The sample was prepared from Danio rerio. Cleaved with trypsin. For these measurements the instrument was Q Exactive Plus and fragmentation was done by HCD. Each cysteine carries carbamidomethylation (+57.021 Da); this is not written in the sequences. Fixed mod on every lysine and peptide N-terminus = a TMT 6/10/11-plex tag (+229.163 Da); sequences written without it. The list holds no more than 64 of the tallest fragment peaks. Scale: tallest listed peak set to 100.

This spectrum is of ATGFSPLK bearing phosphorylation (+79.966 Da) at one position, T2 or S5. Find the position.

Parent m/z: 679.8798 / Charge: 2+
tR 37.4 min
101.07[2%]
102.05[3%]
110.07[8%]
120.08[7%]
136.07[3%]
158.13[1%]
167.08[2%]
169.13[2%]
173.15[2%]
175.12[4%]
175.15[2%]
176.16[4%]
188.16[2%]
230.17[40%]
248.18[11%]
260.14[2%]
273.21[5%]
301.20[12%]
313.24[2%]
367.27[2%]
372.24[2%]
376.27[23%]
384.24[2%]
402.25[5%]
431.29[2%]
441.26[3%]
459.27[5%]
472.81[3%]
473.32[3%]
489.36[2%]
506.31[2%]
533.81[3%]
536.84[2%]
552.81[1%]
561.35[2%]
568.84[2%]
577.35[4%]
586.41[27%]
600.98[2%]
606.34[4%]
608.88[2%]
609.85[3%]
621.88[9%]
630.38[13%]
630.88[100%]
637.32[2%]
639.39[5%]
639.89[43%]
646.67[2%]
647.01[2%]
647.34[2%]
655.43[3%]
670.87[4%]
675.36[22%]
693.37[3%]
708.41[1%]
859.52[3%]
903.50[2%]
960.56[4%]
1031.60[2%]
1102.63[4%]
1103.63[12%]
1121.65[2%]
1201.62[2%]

Ion(s) b_3 at 459.27 and b_4 at 606.34: match for S5, no match for T2. Site: S5. Peptide: ATGFS[Phospho]PLK.

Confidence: 99%
Identified fragments:
120.08  Imm-F
230.17  intact tag
273.21  a_1
301.20  b_1
376.27  y_1
384.24  b_2-H2O
402.25  b_2
441.26  b_3-H2O
459.27  b_3
489.36  y_2
586.41  y_3
606.34  b_4
630.88  parent-H3PO4 2+
655.43  y_4-H3PO4
670.87  parent-H2O 2+
675.36  b_5-H3PO4
859.52  y_6-H3PO4
960.56  y_7-H3PO4